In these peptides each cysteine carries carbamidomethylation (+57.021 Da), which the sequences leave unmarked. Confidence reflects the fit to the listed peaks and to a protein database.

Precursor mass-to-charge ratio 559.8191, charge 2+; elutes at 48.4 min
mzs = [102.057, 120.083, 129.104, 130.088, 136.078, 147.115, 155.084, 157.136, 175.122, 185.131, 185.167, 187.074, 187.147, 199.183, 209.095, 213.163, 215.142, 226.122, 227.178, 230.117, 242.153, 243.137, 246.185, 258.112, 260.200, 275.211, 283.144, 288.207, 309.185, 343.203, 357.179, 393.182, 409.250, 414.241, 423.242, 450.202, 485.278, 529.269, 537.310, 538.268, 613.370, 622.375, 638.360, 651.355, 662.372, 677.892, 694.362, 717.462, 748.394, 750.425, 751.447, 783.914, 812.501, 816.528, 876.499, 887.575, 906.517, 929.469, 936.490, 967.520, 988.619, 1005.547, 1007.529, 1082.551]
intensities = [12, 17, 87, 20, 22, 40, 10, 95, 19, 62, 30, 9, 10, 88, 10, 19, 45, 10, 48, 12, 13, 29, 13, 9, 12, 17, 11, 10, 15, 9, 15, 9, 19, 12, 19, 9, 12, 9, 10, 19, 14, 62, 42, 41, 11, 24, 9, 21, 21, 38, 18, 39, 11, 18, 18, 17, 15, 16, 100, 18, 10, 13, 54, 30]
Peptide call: IENM[+15.9949]LLELK - 90%
Formula: C49H87N11O16S
Error: +16.4 ppm
Share of listed intensity explained: 19%
Neutral mass: 1117.624 Da
Order not fixed by the main ion series: M4-E7
Matched peaks:
- 102.057: imm(E)
- 129.104: y1-18
- 130.088: y1-17
- 147.115: y1
- 215.142: a2
- 243.137: b2
- 260.200: y2
- 357.179: b3
- 812.501: y7-64
- 876.499: y7
- 1005.547: y8
Probable second peptide in the scan: LAGDKLDSEITQYVK (3+), giving b2 185.131, b3 242.153, y2 246.185, y3 409.250, b5 485.278, y4 537.310, y5 638.360, y6 751.447, b9 929.469, y8 967.520, y9 1082.551

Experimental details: Sample details: material: bacterial cells; medium: meat simulation medium; time: exponential growth phase. The proteins had been digested by trypsin. The fragmentation method was HCD, and the measurements were made on Q Exactive HF-X.